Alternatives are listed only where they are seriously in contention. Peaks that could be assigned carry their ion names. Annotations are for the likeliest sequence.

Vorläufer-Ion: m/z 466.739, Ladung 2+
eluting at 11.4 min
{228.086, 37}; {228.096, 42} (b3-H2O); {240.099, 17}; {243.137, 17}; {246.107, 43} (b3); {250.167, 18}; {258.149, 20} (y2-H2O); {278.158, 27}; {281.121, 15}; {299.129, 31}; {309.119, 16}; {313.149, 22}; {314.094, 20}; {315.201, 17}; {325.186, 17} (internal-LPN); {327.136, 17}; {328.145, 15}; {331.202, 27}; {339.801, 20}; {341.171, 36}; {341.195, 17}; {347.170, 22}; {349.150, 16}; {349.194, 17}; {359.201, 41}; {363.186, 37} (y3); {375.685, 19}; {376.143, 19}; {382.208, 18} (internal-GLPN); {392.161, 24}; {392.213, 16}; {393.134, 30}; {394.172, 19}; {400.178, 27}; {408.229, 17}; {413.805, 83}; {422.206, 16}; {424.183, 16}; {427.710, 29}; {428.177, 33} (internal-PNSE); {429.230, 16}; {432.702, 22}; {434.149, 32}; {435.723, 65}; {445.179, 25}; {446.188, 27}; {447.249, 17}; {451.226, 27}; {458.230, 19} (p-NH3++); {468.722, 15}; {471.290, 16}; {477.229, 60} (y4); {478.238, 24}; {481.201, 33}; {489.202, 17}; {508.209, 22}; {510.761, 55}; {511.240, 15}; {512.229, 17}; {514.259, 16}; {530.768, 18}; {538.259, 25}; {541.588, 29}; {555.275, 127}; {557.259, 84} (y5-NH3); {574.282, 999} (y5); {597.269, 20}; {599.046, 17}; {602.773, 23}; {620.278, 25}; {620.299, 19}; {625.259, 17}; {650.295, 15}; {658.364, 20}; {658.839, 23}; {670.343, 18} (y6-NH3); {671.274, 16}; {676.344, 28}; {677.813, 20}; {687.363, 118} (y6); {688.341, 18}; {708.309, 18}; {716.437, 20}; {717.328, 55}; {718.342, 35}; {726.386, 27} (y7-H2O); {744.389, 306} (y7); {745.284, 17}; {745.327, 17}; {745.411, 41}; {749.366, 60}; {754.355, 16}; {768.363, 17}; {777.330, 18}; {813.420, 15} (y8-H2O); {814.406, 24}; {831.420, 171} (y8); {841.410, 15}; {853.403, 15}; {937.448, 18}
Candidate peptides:
#1 TSGLPNSEK (99%)
Mods: none
Formula: C38H65N11O16
Monoisotopic mass: 931.4611 Da
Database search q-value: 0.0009
Protein's organism: Caulobacter vibrioides

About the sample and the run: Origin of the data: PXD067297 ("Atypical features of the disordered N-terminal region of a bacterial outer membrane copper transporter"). Sample from Caulobacter vibrioides NA1000. Sample details: strain: NA1000; medium: PYE. Cleaved with trypsin. Mass spectrometer used: timsTOF Pro.